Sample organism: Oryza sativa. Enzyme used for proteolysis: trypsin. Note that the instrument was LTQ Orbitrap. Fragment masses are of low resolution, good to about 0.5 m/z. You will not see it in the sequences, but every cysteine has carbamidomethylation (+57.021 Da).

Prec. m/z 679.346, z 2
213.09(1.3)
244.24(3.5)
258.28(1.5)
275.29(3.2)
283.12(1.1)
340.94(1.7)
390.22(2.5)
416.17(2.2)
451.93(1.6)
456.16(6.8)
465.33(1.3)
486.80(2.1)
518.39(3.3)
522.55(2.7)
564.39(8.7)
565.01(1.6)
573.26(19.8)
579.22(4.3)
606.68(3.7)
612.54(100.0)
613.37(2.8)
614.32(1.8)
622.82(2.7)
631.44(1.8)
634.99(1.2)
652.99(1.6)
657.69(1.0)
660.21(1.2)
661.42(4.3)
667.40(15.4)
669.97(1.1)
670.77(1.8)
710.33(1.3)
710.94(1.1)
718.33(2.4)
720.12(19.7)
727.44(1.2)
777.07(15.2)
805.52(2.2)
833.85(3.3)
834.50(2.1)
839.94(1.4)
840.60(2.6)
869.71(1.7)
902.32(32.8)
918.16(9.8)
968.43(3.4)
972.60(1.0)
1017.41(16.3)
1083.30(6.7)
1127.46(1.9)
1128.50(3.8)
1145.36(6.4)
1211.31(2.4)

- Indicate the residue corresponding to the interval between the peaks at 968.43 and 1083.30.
  For a gap of 114.87, the match is aspartate (D), with residue mass 115.03.

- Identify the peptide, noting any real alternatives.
  IVQDPSSLQDQK, almost certain, 99%

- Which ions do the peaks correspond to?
  902.32 y8, 573.26 y10++, 1017.41 y9, 564.39 y10-H2O++, 456.16 b4, 1083.30 b10, 1145.36 y10, 1128.50 y10-NH3, 968.43 b9, 518.39 y4, 275.29 y2, 622.82 y11++, 840.60 b8, 390.22 y3, 718.33 y6, 805.52 y7